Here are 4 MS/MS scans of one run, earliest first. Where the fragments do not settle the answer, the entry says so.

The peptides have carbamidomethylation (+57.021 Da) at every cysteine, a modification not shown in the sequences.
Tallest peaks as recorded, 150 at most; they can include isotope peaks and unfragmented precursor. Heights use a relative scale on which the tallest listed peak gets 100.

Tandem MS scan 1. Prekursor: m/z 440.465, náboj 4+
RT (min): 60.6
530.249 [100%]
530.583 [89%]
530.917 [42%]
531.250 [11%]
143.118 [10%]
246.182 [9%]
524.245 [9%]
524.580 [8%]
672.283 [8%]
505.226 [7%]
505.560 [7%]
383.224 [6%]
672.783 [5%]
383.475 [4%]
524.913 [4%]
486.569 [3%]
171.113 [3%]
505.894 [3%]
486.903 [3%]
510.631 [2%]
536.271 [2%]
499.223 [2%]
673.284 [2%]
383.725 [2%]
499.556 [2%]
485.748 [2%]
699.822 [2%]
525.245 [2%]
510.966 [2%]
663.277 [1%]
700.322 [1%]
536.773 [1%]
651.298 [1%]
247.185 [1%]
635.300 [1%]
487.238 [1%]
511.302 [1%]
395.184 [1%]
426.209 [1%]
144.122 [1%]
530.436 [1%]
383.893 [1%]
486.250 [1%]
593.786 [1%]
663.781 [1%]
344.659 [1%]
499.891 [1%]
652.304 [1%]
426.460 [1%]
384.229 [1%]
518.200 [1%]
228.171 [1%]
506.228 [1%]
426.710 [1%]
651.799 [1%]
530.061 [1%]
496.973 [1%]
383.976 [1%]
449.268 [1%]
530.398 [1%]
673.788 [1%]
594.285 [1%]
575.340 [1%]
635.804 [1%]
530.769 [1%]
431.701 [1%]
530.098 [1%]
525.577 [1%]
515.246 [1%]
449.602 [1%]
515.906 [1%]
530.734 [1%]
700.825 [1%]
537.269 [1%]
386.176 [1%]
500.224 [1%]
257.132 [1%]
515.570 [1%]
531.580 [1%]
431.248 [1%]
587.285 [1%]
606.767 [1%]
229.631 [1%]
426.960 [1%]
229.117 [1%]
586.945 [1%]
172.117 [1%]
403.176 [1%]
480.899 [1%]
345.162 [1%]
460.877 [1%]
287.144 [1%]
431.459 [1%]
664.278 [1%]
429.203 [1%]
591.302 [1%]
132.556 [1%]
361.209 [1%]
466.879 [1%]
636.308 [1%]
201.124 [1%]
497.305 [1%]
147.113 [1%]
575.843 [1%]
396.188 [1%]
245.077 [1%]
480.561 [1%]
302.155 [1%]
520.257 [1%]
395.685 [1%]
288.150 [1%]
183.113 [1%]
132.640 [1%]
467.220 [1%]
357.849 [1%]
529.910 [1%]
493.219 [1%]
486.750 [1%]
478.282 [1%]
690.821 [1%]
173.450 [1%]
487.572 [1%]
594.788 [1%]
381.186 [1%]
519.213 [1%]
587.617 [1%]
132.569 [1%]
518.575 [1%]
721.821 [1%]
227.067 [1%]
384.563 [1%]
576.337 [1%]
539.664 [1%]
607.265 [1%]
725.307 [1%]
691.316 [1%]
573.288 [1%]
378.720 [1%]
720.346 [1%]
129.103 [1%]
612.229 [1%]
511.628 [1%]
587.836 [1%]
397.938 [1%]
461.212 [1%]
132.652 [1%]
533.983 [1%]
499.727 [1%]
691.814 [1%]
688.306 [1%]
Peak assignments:
m/z 147.113: y1 +K
m/z 246.182: y2 +V
m/z 361.209: y3 +D
m/z 591.302: y5 +TE
m/z 720.346: y6 +E
m/z 429.203: y7^2+ +H
m/z 485.748: y8^2+ +L
m/z 536.271: y9^2+ +T
m/z 357.849: y9^3+
m/z 593.786: y10^2+ +D
m/z 651.298: y11^2+ +D
m/z 486.569: y12^3+ +R
m/z 530.249: y13^3+ +M
m/z 397.938: y13^4+
m/z 426.209: y14^4+ +L
m/z 171.113: b2 +GL
m/z 302.155: b3 +M
m/z 229.631: b4^2+ +R
m/z 573.288: b5 +D
m/z 287.144: b5^2+
m/z 688.306: b6 +D
m/z 344.659: b6^2+
m/z 395.184: b7^2+ +T
m/z 520.257: b9^2+ +LH
m/z 635.300: b11^2+ +ET
m/z 699.822: b12^2+ +E
m/z 466.879: b12^3+
m/z 505.226: b13^3+ +D
m/z 129.103: y1-H2O
m/z 228.171: y2-H2O
m/z 386.176: b7-H2O^2+
m/z 690.821: b12-H2O^2+
m/z 143.118: a2
m/z 227.067: internal-ED-H2O
m/z 245.077: internal-ED
m/z 288.150: internal-MR
m/z 403.176: internal-MRD
m/z 144.122: a2 isotope
m/z 172.117: b2 isotope
m/z 247.185: y2 isotope
m/z 345.162: b6^2+ isotope
m/z 395.685: b7^2+ isotope
m/z 426.460: y14^4+ isotope
m/z 426.710: y14^4+ 2nd isotope
m/z 426.960: y14^4+ 3rd isotope
m/z 486.250: y8^2+ isotope
m/z 486.750: y8^2+ 2nd isotope
m/z 486.903: y12^3+ isotope
m/z 487.238: y12^3+ 2nd isotope
m/z 487.572: y12^3+ 3rd isotope
m/z 505.560: b13^3+ isotope
m/z 505.894: b13^3+ 2nd isotope
m/z 506.228: b13^3+ 3rd isotope
m/z 530.583: y13^3+ isotope
m/z 530.917: y13^3+ 2nd isotope
m/z 531.250: y13^3+ 3rd isotope
m/z 536.773: y9^2+ isotope
m/z 594.285: y10^2+ isotope
m/z 594.788: y10^2+ 2nd isotope
m/z 635.804: b11^2+ isotope
m/z 636.308: b11^2+ 2nd isotope
m/z 651.799: y11^2+ isotope
m/z 652.304: y11^2+ 2nd isotope
m/z 700.322: b12^2+ isotope
m/z 700.825: b12^2+ 2nd isotope
Match: GLMRDDTLHETEDVK
Est. probability: 0.90
Cleavages seen: 14 of 14
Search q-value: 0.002
Source protein: Cytochrome b-c1 complex subunit 7 (Uqcrb, Q9D855)
Organism: Mus musculus
Peptide ends: one end was not made by the enzyme

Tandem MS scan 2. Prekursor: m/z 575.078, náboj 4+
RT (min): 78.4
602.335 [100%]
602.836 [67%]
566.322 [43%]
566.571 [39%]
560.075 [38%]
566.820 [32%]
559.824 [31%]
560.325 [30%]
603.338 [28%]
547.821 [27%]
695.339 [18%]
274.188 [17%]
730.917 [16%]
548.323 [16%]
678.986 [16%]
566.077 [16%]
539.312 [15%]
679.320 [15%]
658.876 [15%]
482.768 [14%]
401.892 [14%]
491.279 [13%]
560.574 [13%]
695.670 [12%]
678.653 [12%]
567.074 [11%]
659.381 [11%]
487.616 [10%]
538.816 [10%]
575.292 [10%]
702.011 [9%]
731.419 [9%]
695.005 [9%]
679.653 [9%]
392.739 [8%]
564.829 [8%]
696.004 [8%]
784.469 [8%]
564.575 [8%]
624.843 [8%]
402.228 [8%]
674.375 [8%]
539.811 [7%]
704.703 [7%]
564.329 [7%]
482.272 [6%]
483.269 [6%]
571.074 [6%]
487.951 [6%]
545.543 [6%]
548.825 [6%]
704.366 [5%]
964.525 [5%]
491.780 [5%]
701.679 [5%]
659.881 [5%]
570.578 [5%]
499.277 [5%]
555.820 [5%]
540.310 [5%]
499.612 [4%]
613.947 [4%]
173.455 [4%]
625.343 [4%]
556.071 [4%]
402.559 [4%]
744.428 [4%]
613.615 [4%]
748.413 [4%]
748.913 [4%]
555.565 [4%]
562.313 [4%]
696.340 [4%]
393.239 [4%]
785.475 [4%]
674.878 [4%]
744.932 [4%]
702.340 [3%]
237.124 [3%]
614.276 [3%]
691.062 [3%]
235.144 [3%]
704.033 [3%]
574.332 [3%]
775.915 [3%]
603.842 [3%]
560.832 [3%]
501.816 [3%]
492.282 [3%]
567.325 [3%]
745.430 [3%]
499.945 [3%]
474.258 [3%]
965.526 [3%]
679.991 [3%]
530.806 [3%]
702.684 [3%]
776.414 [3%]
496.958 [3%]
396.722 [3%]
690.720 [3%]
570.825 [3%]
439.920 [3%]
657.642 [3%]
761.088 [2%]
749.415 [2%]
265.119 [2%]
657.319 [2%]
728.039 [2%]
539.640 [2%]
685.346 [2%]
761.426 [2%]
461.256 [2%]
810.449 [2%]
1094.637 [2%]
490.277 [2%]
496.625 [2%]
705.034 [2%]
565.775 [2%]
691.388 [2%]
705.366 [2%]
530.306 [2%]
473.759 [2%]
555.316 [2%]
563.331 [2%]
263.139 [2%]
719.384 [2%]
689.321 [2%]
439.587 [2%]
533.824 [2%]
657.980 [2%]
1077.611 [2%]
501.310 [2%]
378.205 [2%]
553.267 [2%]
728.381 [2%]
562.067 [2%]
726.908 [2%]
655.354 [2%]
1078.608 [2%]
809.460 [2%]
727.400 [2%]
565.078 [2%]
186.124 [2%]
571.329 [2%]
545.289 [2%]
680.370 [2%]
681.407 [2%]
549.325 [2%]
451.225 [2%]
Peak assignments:
m/z 784.469: y7
m/z 392.739: y7^2+
m/z 602.335: y11^2+
m/z 401.892: y11^3+
m/z 658.876: y12^2+ +L
m/z 439.587: y12^3+
m/z 744.428: y13^2+ +K[Carbamyl]
m/z 496.625: y13^3+
m/z 539.640: y14^3+ +E
m/z 690.720: y18^3+
m/z 681.407: b6
m/z 810.449: b7 +E
m/z 491.279: b8^2+ +K[Carbamyl]
m/z 1094.637: b9 +L
m/z 547.821: b9^2+
m/z 563.331: b5-NH3
m/z 396.722: b7-H2O^2+
m/z 964.525: b8-NH3
m/z 482.272: b8-H2O^2+
m/z 482.768: b8-NH3^2+
m/z 1077.611: b9-NH3
m/z 538.816: b9-H2O^2+
m/z 539.312: b9-NH3^2+
m/z 680.370: b12-NH3^2+
m/z 748.413: b13-H2O^2+
m/z 570.578: precursor-H2O^4+
m/z 570.825: precursor-NH3^4+
m/z 393.239: y7^2+ isotope
m/z 402.228: y11^3+ isotope
m/z 402.559: y11^3+ 2nd isotope
m/z 439.920: y12^3+ isotope
m/z 483.269: b8-NH3^2+ isotope
m/z 491.780: b8^2+ isotope
m/z 492.282: b8^2+ 2nd isotope
m/z 496.958: y13^3+ isotope
m/z 539.811: b9-NH3^2+ isotope
m/z 540.310: b9-NH3^2+ 2nd isotope
m/z 548.323: b9^2+ isotope
m/z 548.825: b9^2+ 2nd isotope
m/z 549.325: b9^2+ 3rd isotope
m/z 571.074: precursor-NH3^4+ isotope
m/z 571.329: precursor-NH3^4+ 2nd isotope
m/z 602.836: y11^2+ isotope
m/z 603.338: y11^2+ 2nd isotope
m/z 603.842: y11^2+ 3rd isotope
m/z 659.381: y12^2+ isotope
m/z 659.881: y12^2+ 2nd isotope
m/z 744.932: y13^2+ isotope
m/z 745.430: y13^2+ 2nd isotope
m/z 748.913: b13-H2O^2+ isotope
m/z 749.415: b13-H2O^2+ 2nd isotope
m/z 785.475: y7 isotope
m/z 965.526: b8-NH3 isotope
m/z 1078.608: b9-NH3 isotope
Match: QVRPVTEK[Carbamyl]LPANHPLLTGQR
Est. probability: 0.40
Close rivals: none of these (0.60)

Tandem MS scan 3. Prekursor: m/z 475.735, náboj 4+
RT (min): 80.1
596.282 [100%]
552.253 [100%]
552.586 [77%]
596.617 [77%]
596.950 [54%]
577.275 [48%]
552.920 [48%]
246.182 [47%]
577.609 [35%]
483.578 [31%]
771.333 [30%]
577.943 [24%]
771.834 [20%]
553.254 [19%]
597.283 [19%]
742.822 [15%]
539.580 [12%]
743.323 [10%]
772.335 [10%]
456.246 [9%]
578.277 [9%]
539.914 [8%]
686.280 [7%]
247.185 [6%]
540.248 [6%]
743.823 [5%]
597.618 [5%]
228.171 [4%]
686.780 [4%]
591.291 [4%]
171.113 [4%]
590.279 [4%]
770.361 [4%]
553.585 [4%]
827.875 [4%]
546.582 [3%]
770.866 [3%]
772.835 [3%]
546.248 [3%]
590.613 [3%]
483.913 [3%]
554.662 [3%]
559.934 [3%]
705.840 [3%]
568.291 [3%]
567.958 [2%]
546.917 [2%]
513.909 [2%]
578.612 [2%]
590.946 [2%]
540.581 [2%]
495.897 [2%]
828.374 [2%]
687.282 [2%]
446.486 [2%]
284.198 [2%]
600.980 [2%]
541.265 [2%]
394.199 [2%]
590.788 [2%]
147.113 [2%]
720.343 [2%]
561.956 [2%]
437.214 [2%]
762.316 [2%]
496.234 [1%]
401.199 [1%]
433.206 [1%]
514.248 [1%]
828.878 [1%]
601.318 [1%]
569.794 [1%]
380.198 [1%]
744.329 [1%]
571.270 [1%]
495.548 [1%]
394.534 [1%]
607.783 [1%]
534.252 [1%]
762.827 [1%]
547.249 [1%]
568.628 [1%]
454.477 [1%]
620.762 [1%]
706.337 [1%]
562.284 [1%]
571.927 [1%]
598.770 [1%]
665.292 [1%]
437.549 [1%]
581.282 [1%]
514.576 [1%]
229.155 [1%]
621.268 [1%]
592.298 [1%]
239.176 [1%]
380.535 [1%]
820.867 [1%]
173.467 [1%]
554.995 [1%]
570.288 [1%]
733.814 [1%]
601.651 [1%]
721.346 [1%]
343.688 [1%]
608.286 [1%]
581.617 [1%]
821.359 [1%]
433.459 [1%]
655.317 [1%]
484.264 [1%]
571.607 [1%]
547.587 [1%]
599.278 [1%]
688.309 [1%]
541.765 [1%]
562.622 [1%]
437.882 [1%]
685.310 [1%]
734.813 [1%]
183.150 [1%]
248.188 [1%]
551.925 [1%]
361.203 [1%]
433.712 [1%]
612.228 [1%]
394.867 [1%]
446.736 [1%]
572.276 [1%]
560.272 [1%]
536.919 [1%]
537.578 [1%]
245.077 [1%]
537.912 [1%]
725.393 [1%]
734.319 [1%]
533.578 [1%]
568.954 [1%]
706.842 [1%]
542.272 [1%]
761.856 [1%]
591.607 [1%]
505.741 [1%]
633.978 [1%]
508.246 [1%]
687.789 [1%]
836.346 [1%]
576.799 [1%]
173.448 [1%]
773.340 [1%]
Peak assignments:
m/z 147.113: y1 +K
m/z 246.182: y2 +V
m/z 720.343: y6
m/z 607.783: y10^2+
m/z 665.292: y11^2+ +D
m/z 495.897: y12^3+ +R
m/z 539.580: y13^3+ +M
m/z 577.275: y14^3+ +L
m/z 433.206: y14^4+
m/z 596.282: y15^3+ +G
m/z 171.113: b2 +LG
m/z 284.198: b3 +L
m/z 343.688: b6^2+ +MRD
m/z 401.199: b7^2+ +D
m/z 394.199: b10^3+ +T[Formyl]LH
m/z 655.317: b11^2+ +E
m/z 437.214: b11^3+
m/z 705.840: b12^2+ +T
m/z 770.361: b13^2+ +E
m/z 513.909: b13^3+
m/z 827.875: b14^2+ +D
m/z 552.253: b14^3+
m/z 228.171: y2-H2O
m/z 229.155: y2-NH3
m/z 541.265: y9-H2O^2+
m/z 633.978: precursor^3+
m/z 245.077: internal-DT[Formyl]
m/z 247.185: y2 isotope
m/z 248.188: y2 2nd isotope
m/z 394.534: b10^3+ isotope
m/z 394.867: b10^3+ 2nd isotope
m/z 433.459: y14^4+ isotope
m/z 433.712: y14^4+ 2nd isotope
m/z 437.549: b11^3+ isotope
m/z 437.882: b11^3+ 2nd isotope
m/z 496.234: y12^3+ isotope
m/z 514.248: b13^3+ isotope
m/z 539.914: y13^3+ isotope
m/z 540.248: y13^3+ 2nd isotope
m/z 540.581: y13^3+ 3rd isotope
m/z 541.765: y9-H2O^2+ isotope
m/z 552.586: b14^3+ isotope
m/z 552.920: b14^3+ 2nd isotope
m/z 553.254: b14^3+ 3rd isotope
m/z 577.609: y14^3+ isotope
m/z 577.943: y14^3+ 2nd isotope
m/z 578.277: y14^3+ 3rd isotope
m/z 596.617: y15^3+ isotope
m/z 596.950: y15^3+ 2nd isotope
m/z 597.283: y15^3+ 3rd isotope
m/z 608.286: y10^2+ isotope
m/z 706.337: b12^2+ isotope
m/z 706.842: b12^2+ 2nd isotope
m/z 721.346: y6 isotope
m/z 770.866: b13^2+ isotope
m/z 828.374: b14^2+ isotope
m/z 828.878: b14^2+ 2nd isotope
Match: LGLMRDDT[Formyl]LHETEDVK
Est. probability: 0.85
Close rivals: none of these (0.15)
Cleavages seen: 13 of 15
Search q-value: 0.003
Source protein: Cytochrome b-c1 complex subunit 7 (Uqcrb, Q9D855)
Organism: Mus musculus

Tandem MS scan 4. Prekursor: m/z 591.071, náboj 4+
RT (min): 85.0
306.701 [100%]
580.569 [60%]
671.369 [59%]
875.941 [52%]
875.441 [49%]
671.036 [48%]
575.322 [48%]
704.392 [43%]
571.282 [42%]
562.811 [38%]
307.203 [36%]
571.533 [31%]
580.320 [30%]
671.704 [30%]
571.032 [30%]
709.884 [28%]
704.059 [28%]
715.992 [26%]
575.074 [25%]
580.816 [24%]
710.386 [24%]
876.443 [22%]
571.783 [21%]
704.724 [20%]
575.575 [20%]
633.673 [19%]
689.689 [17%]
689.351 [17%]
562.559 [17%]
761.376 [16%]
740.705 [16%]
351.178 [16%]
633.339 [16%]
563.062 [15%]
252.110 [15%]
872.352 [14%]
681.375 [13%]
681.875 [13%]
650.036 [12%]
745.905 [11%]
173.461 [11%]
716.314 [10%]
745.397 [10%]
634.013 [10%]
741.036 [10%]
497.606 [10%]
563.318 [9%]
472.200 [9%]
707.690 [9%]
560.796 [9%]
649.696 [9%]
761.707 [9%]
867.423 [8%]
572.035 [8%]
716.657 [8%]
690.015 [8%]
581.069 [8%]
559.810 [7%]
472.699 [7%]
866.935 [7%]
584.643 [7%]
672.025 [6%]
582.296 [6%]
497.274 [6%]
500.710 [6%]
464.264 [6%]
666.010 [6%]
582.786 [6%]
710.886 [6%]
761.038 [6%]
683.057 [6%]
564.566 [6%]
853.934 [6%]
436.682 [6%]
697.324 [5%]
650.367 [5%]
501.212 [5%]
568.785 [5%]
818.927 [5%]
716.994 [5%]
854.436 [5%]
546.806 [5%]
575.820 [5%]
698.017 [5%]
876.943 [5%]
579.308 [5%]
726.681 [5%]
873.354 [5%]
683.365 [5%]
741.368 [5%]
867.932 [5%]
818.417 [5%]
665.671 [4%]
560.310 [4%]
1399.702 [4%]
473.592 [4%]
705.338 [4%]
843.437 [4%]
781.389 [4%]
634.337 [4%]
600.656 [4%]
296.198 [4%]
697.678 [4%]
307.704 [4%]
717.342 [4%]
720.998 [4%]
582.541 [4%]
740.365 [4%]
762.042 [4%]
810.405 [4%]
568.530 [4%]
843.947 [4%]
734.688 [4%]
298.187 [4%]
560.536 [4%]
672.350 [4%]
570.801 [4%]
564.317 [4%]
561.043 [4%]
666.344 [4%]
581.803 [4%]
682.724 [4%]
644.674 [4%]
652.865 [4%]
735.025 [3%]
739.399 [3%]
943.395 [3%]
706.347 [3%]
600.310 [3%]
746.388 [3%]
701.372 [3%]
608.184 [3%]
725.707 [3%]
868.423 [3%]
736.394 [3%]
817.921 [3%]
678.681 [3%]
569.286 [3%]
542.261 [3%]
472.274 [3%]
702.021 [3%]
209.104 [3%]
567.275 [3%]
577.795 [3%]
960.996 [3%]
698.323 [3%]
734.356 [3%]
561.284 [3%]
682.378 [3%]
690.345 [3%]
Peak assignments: no assignments
Match: unassigned

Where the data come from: In terms of species, the sample is from Mus musculus. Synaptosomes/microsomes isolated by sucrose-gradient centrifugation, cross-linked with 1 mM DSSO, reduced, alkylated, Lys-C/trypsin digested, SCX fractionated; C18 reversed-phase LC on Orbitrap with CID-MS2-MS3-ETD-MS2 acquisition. Experimental condition: run type: fraction series; strain: C57BL/6; material: cerebellum; extract: synaptosome fraction; treatment: DSSO cross-linking; fraction: SCX fraction 18. The proteins underwent trypsin digestion. Acquired on LTQ Orbitrap Elite with CID.